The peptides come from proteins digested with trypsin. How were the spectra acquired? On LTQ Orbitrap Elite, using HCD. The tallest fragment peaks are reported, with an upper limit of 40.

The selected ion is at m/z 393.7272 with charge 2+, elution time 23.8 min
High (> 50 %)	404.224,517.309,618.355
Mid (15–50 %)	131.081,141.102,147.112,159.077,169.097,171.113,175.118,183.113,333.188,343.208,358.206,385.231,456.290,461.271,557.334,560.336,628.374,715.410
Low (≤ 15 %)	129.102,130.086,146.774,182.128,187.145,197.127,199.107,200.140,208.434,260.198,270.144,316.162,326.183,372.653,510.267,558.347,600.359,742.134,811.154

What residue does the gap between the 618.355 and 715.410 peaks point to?
Peak-to-peak difference 97.055; matches proline (P), residue mass 97.053.

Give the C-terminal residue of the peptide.
R (arginine).

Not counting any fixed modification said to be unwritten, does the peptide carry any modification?
No, nothing to report.

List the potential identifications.
#1 APTLAASR - 0.99

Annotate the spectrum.
131.08  int. AS-CO
141.10  a2
159.08  int. AS
169.10  b2
171.11  int. PT-CO
175.12  y1
199.11  int. PT
270.14  b3
316.16  y3-NH3
333.19  y3
358.21  y7(2+)
404.22  y4
517.31  y5
618.36  y6
715.41  y7

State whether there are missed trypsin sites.
No missed cleavages.

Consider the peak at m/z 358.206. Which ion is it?
The peak at m/z 358.206 belongs to y7(2+), i.e. the last 7 residues (PTLAASR), charge 2+.

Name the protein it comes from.
Complement C4-A (C4A, P0C0L4), residues 1019 to 1026; it is shared, with other genes numbering 1.